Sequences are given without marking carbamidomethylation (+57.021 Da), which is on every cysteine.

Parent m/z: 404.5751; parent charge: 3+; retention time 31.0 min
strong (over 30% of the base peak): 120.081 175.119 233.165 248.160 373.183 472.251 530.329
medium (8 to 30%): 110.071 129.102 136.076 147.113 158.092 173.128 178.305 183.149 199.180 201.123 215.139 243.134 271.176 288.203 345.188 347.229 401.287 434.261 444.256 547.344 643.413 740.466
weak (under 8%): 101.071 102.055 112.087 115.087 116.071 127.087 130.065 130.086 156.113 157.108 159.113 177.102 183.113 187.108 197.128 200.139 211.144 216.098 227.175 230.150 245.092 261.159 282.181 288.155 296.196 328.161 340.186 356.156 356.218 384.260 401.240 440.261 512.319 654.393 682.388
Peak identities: 373.183 = b3, 472.251 = b4, 175.119 = y1, 530.329 = y4, 444.256 = a4, 345.188 = a3, 643.413 = y5, 401.287 = y3, 271.176 = y2-NH3, 288.203 = y2, 740.466 = y6, 158.092 = y1-NH3, 654.393 = a6, 512.319 = y4-H2O, 102.055 = immonium E, 340.186 = internal-PLE, 112.087 = immonium R-NH3, 157.108 = y1-H2O, 384.260 = y3-NH3, 356.156 = b3-NH3, 682.388 = b6, 356.218 = internal-LEL
What it could be:
  RSEVPLELIR [high]
Mods: none
Error: +0.1 ppm
Protein's organism: Scylla paramamosain
Residues whose order the peaks leave open: R1-E3

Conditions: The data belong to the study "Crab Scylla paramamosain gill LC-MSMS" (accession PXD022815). The sample material stems from Scylla paramamosain. Digestion protease: trypsin. Acquired on Orbitrap Fusion Lumos with HCD.